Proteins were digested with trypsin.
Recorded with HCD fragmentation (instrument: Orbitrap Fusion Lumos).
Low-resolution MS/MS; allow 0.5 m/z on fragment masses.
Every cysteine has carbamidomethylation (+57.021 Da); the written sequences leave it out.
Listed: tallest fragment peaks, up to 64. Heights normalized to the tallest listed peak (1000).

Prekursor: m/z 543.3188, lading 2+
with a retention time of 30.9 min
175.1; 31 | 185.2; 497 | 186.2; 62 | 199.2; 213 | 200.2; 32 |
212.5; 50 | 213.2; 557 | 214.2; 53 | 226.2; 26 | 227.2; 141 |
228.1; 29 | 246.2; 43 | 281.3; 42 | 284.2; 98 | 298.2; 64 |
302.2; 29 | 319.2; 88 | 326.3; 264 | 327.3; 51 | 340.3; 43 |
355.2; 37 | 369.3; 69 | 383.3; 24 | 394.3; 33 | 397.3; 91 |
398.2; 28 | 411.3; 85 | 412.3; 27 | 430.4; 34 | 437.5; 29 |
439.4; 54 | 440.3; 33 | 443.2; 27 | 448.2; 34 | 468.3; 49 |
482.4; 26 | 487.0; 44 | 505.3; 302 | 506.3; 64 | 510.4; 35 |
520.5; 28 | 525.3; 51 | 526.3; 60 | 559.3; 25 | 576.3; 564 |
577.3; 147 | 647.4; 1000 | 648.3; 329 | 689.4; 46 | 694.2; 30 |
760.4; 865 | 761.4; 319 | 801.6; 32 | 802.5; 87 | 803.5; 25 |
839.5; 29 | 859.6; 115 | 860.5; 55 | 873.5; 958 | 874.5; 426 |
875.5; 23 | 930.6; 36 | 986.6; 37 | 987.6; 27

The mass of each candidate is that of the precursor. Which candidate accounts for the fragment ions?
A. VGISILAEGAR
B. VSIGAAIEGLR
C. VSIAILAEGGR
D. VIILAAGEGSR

Which one? D, VIILAAGEGSR.

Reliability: very strong
Labelled peaks: [(175.1, "y1"), (185.2, "a2"), (213.2, "b2"), (298.2, "a3"), (302.2, "y3-NH3"), (319.2, "y3"), (326.3, "b3"), (411.3, "a4"), (439.4, "b4"), (448.2, "y4"), (482.4, "a5"), (505.3, "y5"), (506.3, "y5 13C"), (510.4, "b5"), (559.3, "y6-NH3"), (576.3, "y6"), (577.3, "y6 13C"), (647.4, "y7"), (648.3, "y7 13C"), (760.4, "y8"), (761.4, "y8 13C"), (873.5, "y9"), (874.5, "y9 13C"), (986.6, "y10"), (987.6, "y10 13C")]